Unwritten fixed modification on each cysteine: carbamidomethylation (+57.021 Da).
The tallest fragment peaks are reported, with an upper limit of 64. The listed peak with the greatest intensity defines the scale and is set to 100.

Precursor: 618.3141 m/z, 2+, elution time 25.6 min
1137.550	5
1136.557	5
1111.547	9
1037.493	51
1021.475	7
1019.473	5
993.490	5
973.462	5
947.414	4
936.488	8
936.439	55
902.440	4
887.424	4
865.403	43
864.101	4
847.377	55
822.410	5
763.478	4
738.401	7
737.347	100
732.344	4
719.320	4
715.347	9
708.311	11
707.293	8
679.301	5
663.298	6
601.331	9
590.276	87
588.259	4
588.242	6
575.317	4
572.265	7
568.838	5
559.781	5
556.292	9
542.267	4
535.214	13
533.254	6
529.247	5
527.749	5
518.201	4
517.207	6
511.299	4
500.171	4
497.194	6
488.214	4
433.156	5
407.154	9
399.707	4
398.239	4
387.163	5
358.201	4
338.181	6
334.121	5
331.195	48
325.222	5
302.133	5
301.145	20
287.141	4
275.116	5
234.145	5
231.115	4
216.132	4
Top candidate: VVTAQFGSDPSK (very strong, 99%)
Modifications: none
Chemical formula: C54H86N14O19
Theoretical neutral mass: 1234.6194 Da
Intensity explained: 56%
Backbone bonds with an ion: 9 of 11
Neutral mass: 1234.614 Da
Stretches of unproven order: S8-D9, S11-K12
Fragment matches:
  737.347 y7
  590.276 y6
  936.439 y9
  1037.493 y10
  331.195 y3
  865.403 y8
  407.154 int(FGSD)
  572.265 y6-H2O
  533.254 y5
  559.781 y11-H2O^2+
  1019.473 y10-H2O
  234.145 y2
  1136.557 y11
  887.424 b9-H2O
  216.132 y2-H2O

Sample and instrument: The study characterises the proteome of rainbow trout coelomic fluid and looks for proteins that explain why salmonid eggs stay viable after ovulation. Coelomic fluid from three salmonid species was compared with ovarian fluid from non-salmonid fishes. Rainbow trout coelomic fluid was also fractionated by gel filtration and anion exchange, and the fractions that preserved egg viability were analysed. The digestion used trypsin. Acquisition instrument: timsTOF Pro.